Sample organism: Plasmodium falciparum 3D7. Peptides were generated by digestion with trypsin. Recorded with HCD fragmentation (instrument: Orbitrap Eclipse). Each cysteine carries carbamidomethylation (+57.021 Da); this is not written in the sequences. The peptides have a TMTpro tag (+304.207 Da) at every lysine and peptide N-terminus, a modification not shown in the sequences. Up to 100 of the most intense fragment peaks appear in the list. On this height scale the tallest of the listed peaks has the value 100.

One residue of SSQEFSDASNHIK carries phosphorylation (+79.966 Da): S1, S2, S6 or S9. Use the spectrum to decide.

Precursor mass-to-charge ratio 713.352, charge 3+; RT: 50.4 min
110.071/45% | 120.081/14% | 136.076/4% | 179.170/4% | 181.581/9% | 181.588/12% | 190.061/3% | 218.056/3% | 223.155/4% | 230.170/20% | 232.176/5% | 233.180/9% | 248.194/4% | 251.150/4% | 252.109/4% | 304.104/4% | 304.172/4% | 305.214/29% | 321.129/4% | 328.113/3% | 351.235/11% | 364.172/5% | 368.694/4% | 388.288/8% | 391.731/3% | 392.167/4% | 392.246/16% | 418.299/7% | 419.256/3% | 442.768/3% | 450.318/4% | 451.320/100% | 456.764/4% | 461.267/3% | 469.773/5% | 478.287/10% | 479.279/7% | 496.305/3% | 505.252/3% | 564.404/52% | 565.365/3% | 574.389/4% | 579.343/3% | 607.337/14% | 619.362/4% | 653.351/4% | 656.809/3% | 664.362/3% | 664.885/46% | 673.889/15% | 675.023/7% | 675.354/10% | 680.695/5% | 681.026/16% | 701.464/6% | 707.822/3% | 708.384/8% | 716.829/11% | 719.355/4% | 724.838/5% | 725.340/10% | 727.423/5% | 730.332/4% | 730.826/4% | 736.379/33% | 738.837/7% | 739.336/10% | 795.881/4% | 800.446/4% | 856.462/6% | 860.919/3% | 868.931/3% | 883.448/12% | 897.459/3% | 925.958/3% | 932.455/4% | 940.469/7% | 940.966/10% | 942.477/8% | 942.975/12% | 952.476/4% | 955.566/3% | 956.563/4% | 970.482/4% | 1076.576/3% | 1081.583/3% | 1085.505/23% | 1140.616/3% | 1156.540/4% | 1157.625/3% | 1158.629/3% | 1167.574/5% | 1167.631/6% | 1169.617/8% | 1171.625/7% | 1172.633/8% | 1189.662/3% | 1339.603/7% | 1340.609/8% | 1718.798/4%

Assigned site S9: SSQEFSDAS[Phospho]NHIK. Fits S9, not S6: b6 at 970.482, b7 at 1085.505 and b8 at 1156.540. The modification must be on S9, not on S2, to fit b3 at 607.337, b4 at 736.379 and b7 at 1085.505. Placement on S9 fits b1 at 392.246, b4 at 736.379 and b7 at 1085.505; placement on S1 does not.

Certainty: 99%
Fragment matches: 451.320 y1 +K, 564.404 y2 +I, 701.464 y3 +H, 351.235 y3++, 392.246 b1 +S, 479.279 b2 +S, 607.337 b3 +Q, 736.379 b4 +E, 883.448 b5 +F, 970.482 b6 +S, 1085.505 b7 +D, 1156.540 b8 +A, 442.768 y5-H3PO4++, 955.566 y6-H3PO4, 478.287 y6-H3PO4++, 1157.625 y8-H3PO4, 461.267 b2-H2O, 719.355 b4-NH3, 952.476 b6-H2O, 1339.603 b10-H3PO4, 738.837 b11-H3PO4++, 579.343 a3, 708.384 a4, 680.695 p-H3PO4+++, 223.155 int(HI-CO), 251.150 int(HI), 252.109 int(NH), 110.071 imm(H), 120.081 imm(F), 305.214 intact tag, 739.336 b11-H3PO4++ isotope, 1158.629 y8-H3PO4 isotope, 1340.609 b10-H3PO4 isotope